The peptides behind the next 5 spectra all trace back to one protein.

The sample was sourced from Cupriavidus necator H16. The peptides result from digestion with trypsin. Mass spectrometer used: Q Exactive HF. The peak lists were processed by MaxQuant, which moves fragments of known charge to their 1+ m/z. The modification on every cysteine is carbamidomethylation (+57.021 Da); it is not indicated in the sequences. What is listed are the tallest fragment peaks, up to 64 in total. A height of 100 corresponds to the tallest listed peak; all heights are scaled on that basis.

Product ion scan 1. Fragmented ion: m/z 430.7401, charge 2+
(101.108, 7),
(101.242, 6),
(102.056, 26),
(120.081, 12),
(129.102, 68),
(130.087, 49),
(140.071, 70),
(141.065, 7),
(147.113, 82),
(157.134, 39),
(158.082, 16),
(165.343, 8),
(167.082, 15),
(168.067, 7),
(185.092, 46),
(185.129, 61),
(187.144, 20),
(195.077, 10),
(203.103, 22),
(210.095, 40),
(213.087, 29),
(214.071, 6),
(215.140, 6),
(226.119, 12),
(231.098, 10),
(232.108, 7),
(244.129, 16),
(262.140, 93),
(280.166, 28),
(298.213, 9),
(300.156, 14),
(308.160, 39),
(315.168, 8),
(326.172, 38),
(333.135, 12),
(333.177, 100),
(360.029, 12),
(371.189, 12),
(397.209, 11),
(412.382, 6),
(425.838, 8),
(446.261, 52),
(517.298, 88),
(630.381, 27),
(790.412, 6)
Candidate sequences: {"ETLALADK": "firm, 99%"}
Ion assignments: 147.113 = y1; 262.140 = y2; 333.177 = y3; 446.261 = y4; 517.298 = y5; 630.381 = y6; 231.098 = b2; 129.102 = y1-H2O; 130.087 = y1-NH3; 244.129 = y2-H2O; 315.168 = y3-H2O; 213.087 = b2-H2O; 326.172 = b3-H2O; 397.209 = b4-H2O; 102.056 = a1; 203.103 = a2; 157.134 = int LA-CO; 185.129 = int LA; 187.144 = int TL-CO; 215.140 = int TL; 298.213 = int LAL; 300.156 = int LAD; 101.108 = Imm-K

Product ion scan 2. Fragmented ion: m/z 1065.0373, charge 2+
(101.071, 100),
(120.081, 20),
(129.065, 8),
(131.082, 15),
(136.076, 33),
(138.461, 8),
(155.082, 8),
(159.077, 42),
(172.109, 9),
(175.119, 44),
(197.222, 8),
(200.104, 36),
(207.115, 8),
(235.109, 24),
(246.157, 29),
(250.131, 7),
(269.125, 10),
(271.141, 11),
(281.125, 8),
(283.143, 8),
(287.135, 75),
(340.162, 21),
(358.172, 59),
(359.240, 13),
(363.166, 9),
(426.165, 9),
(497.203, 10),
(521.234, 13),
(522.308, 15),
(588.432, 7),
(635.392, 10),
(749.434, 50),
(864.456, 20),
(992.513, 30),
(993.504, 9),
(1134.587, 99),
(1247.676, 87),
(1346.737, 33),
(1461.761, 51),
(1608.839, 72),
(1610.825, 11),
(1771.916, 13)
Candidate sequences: {"SAQAYFDVLAAQDNLYLAR": "firm, 99%"}
Ion assignments: 175.119 = y1; 246.157 = y2; 359.240 = y3; 522.308 = y4; 635.392 = y5; 749.434 = y6; 864.456 = y7; 992.513 = y8; 1134.587 = y10; 1247.676 = y11; 1346.737 = y12; 1461.761 = y13; 1608.839 = y14; 1771.916 = y15; 159.077 = b2; 287.135 = b3; 358.172 = b4; 521.234 = b5; 269.125 = b3-H2O; 340.162 = b4-H2O; 131.082 = a2; 172.109 = int AQ-CO; 200.104 = int AQ; 207.115 = int AY-CO; 235.109 = int AY; 271.141 = int AQA; 363.166 = int QAY; 426.165 = int YFD; 497.203 = int AYFD; 101.071 = Imm-Q; 120.081 = Imm-F; 136.076 = Imm-Y

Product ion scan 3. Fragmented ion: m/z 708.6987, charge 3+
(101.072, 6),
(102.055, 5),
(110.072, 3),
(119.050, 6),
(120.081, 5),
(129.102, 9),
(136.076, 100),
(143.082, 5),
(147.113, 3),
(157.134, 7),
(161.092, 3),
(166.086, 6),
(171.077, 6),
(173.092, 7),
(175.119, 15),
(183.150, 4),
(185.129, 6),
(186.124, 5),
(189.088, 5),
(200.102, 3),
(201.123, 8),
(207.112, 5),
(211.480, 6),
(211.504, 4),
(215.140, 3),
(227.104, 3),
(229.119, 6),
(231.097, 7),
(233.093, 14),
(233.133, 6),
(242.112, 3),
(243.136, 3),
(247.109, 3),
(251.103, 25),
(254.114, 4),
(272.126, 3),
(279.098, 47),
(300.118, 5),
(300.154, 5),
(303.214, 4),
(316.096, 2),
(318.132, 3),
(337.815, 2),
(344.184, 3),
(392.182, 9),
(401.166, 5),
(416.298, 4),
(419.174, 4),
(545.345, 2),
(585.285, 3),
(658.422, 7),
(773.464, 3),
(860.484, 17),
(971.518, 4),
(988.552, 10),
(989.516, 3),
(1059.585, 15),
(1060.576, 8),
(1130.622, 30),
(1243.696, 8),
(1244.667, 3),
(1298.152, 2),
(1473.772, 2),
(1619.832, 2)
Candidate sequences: {"YDLATSTEIAAQSDLEIKR": "firm, 99%"}
Ion assignments: 175.119 = y1; 303.214 = y2; 416.298 = y3; 545.345 = y4; 658.422 = y5; 773.464 = y6; 860.484 = y7; 988.552 = y8; 1059.585 = y9; 1130.622 = y10; 1243.696 = y11; 1473.772 = y13; 279.098 = b2; 392.182 = b3; 971.518 = y8-NH3; 251.103 = a2; 143.082 = int AA; 157.134 = int LA-CO; 161.092 = int TS-CO; 171.077 = int TS-H2O; 173.092 = int AT; 185.129 = int LA; 189.088 = int TS; 200.102 = int AQ; 201.123 = int DL-CO; 215.140 = int EI-CO; 229.119 = int DL; 231.097 = int TE; 243.136 = int EI; 300.118 = int STE-H2O; 300.154 = int DLA; 318.132 = int STE; 344.184 = int TEI; 419.174 = int TSTE; 101.072 = Imm-Q; 102.055 = Imm-E; 136.076 = Imm-Y

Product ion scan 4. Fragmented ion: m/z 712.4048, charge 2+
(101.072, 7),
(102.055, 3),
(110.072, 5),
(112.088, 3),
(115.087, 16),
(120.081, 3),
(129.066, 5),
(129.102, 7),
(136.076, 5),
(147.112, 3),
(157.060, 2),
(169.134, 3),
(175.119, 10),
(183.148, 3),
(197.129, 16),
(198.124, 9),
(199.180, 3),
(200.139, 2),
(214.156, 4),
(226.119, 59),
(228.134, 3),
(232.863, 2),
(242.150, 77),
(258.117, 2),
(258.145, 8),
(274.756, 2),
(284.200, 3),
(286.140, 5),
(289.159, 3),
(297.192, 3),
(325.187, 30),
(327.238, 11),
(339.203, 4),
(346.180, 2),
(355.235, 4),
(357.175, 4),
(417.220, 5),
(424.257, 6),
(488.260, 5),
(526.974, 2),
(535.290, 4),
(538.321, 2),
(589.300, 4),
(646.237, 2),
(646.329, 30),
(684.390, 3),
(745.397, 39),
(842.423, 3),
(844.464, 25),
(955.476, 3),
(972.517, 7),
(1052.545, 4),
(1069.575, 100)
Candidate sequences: {"AGLLPQVVGTAGANR": "firm, 99%"}
Ion assignments: 175.119 = y1; 289.159 = y2; 417.220 = y4; 488.260 = y5; 589.300 = y6; 646.329 = y7; 745.397 = y8; 844.464 = y9; 972.517 = y10; 1069.575 = y11; 535.290 = y11^2+; 129.066 = b2; 242.150 = b3; 355.235 = b4; 1052.545 = y11-NH3; 101.072 = a2; 214.156 = a3; 327.238 = a4; 198.124 = int PQ-CO; 200.139 = int QV-CO; 226.119 = int PQ; 228.134 = int QV; 258.145 = int VGT; 284.200 = int GLL; 325.187 = int PQV; 339.203 = int LPQ; 424.257 = int PQVV; 112.088 = Imm-R-NH3

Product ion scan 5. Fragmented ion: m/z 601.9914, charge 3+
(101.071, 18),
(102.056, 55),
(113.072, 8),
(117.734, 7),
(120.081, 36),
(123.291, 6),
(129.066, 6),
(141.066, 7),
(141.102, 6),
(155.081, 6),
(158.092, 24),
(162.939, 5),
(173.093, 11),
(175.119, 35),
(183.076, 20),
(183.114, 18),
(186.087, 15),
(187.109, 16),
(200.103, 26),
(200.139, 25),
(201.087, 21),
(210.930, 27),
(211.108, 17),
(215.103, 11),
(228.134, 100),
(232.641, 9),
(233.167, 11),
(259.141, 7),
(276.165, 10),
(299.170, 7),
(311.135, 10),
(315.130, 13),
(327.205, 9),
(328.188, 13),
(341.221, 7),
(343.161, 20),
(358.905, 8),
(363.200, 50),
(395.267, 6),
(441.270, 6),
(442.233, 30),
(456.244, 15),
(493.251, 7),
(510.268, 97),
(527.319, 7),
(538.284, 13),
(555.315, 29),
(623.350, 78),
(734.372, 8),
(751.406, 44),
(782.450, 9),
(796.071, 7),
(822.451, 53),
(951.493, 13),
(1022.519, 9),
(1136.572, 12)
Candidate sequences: {"INIDVLNAEAQLFSTR": "firm, 99%"}
Ion assignments: 175.119 = y1; 276.165 = y2; 363.200 = y3; 510.268 = y4; 623.350 = y5; 751.406 = y6; 822.451 = y7; 951.493 = y8; 1022.519 = y9; 1136.572 = y10; 228.134 = b2; 341.221 = b3; 456.244 = b4; 555.315 = b5; 782.450 = b7; 158.092 = y1-NH3; 259.141 = y2-NH3; 734.372 = y6-NH3; 211.108 = b2-NH3; 538.284 = b5-NH3; 200.139 = a2; 527.319 = a5; 173.093 = int AE-CO; 183.076 = int AE-H2O; 186.087 = int NA; 187.109 = int DV-CO; 200.103 = int AQ; 201.087 = int AE; 215.103 = int DV; 299.170 = int LNA; 315.130 = int NAE; 327.205 = int VLN; 328.188 = int IDV; 343.161 = int NID; 441.270 = int IDVL; 442.233 = int NIDV; 101.071 = Imm-Q; 102.056 = Imm-E; 120.081 = Imm-F

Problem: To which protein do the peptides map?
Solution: Cation/multidrug efflux system outer membrane porin (acrC5, Q0K7R6).

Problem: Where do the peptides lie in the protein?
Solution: AGLLPQVVGTAGANR (73-87), SAQAYFDVLAAQDNLYLAR (157-175), YDLATSTEIAAQSDLEIKR (209-227), ETLALADK (345-352), INIDVLNAEAQLFSTR (409-424).

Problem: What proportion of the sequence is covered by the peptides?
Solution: That is 77 of 505 residues, so 15%.